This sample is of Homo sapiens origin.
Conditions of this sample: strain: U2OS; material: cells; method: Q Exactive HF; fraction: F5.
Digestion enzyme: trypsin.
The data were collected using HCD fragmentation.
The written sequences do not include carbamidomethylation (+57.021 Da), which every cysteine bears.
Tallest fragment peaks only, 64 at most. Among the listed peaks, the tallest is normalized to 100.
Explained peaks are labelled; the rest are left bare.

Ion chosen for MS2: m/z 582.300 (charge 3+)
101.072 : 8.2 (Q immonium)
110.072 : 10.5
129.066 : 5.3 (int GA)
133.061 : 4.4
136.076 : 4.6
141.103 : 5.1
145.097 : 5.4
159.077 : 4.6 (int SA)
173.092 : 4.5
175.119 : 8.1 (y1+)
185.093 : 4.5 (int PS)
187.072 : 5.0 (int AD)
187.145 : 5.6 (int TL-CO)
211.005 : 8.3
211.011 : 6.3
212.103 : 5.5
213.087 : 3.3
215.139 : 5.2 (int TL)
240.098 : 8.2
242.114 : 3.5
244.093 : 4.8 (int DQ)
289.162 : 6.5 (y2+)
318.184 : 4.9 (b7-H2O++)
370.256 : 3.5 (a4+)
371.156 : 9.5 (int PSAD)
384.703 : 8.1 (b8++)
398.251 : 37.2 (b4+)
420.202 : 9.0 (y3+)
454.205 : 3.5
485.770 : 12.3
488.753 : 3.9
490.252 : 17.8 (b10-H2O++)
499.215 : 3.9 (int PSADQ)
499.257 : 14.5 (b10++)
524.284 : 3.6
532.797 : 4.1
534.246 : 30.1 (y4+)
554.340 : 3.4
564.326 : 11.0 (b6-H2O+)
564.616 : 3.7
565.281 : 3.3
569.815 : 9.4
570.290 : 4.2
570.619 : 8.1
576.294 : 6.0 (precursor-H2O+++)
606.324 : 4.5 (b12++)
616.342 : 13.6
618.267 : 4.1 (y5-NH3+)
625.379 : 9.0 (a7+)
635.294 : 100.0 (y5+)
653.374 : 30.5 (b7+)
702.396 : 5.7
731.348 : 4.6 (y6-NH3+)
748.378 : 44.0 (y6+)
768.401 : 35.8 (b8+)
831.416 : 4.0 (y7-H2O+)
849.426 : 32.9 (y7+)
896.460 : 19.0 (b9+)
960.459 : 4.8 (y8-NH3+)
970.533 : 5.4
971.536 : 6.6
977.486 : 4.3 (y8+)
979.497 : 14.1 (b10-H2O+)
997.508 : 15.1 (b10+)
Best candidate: RIGAPSADQTLTNMNR 0.99
PTMs: none; Chemical formula: C70H121N25O25S; Share of listed intensity explained: 77%; Source protein: E3 ubiquitin-protein ligase UHRF2 (UHRF2, Q96PU4); Protein positions: 520-535; Observed mass: 1743.878 Da